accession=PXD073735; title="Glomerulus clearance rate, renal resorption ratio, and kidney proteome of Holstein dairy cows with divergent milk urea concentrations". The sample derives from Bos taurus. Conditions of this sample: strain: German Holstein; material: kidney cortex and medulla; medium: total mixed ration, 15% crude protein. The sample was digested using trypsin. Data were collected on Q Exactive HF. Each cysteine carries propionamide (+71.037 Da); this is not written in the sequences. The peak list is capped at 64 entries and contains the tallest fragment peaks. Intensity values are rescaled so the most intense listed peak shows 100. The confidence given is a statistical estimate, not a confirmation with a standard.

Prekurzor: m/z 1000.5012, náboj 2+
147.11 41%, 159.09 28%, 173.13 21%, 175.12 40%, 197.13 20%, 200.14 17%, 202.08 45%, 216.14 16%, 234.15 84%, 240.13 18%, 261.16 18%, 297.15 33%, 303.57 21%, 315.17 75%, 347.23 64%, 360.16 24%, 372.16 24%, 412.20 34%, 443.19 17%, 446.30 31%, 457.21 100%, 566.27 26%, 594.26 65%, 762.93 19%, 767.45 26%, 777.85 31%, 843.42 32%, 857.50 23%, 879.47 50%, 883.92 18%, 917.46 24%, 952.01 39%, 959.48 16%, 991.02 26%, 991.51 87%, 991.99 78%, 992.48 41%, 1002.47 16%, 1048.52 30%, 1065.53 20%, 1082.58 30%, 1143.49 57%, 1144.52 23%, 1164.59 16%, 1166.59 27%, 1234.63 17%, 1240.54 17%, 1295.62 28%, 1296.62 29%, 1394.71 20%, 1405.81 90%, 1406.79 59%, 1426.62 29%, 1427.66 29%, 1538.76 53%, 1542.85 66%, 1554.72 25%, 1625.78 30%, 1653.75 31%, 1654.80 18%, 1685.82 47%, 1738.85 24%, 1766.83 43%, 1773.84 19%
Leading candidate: unidentified
Neutral mass: 1998.988 Da